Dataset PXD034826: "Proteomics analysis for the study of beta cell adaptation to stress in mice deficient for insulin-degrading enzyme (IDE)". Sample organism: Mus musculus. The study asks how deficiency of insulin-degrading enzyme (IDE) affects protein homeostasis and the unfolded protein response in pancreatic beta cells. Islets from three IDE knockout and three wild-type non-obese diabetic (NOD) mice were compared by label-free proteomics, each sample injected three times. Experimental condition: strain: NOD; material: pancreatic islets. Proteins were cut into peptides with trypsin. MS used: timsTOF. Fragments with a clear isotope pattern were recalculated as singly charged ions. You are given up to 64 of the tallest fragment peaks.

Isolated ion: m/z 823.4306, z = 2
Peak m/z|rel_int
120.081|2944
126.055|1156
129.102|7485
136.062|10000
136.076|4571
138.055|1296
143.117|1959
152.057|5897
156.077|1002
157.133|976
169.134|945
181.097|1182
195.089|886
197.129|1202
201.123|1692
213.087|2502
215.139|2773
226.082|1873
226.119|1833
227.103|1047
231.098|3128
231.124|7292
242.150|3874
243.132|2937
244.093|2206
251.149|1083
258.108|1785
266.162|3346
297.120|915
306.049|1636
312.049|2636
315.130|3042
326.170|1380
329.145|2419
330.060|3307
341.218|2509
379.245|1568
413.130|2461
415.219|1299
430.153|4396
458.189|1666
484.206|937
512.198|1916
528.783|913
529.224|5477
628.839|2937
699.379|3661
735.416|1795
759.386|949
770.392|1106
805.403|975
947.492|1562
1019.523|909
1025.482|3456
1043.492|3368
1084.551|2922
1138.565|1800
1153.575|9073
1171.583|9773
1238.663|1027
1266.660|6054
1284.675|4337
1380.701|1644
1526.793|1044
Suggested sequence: KHLEINPDHSIIET, near certain, 99%
PTMs: none | Formula: C72H116N20O24 | Monoisotopic mass: 1644.8471 Da | Organism: Mus musculus
Identified fragments:
y(2)-H2O 231.098
b(2) 266.162
b(3) 379.245
b(6) 735.416
y(13)(2+) 759.386
b(8) 947.492
y(9) 1025.482
b(9) 1084.551
y(10) 1138.565
b(10)-H2O 1153.575
b(10) 1171.583
b(11)-H2O 1266.660
b(11) 1284.675
y(12) 1380.701
b(13) 1526.793